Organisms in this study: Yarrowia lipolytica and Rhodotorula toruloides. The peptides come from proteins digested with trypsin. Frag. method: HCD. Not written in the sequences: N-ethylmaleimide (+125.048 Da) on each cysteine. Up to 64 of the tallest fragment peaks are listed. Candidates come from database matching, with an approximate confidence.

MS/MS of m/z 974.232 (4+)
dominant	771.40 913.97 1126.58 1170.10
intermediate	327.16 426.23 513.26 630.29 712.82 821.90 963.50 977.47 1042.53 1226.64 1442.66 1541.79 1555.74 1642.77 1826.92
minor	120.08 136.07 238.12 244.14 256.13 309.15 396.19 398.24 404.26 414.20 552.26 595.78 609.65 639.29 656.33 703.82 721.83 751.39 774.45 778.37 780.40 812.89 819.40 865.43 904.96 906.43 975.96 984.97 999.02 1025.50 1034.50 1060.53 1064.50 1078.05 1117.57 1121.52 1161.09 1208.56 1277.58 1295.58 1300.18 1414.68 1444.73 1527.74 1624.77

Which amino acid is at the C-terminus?
Lysine, K.

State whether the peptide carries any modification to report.
No modifications to list.

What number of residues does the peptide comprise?
Number of residues: 40.

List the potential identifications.
SRPESVYSASGSSFISPASAVPSTPPTSVGGGDGLAETRK (confidence 99%)

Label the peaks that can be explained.
immonium F 120.08
immonium Y 136.07
SPA-18 internal 238.12
b2 244.14
SPA internal 256.13
PASA internal 327.16
y3 404.26
PASAV internal 426.23
b11-18^2+ 552.26
b12-18^2+ 595.78
y19^3+ 609.65
b13-18^2+ 639.29
b6 656.33
b14-18^2+ 712.82
b14^2+ 721.83
y24^3+ 751.39
y16^2+ 771.40
y7 774.45
b15^2+ 778.37
y25^3+ 780.40
b7 819.40
y18^2+ 865.43
y19-18^2+ 904.96
b8 906.43
y19^2+ 913.97
y20^2+ 963.50
b20-18^2+ 975.96
b9 977.47
b20^2+ 984.97
y21^2+ 999.02
b21-18^2+ 1025.50
b21^2+ 1034.50
y22^2+ 1042.53
y11 1060.53
b10 1064.50
y23^2+ 1078.05
y24-18^2+ 1117.57
b11 1121.52
y24^2+ 1126.58
y25-18^2+ 1161.09
y25^2+ 1170.10
b12 1208.56
y26^2+ 1226.64
b13-18 1277.58
b13 1295.58
y27^2+ 1300.18
b14 1442.66
y15 1444.73
a15 1527.74
y16 1541.79
b15 1555.74
b16-18 1624.77
b16 1642.77
y19 1826.92

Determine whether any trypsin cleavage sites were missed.
Missed cleavages: 1; C-terminal to R39.

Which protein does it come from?
Uncharacterized protein (FGENESH: predicted gene_5.106, A0A0K3CDS1, Rhodotorula toruloides), residues 803 to 842; it is shared, with other genes numbering 1.

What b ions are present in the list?
b2, b6, b7, b8, b9, b10, b11, b12, b13, b14, b15, b16, b20 and b21.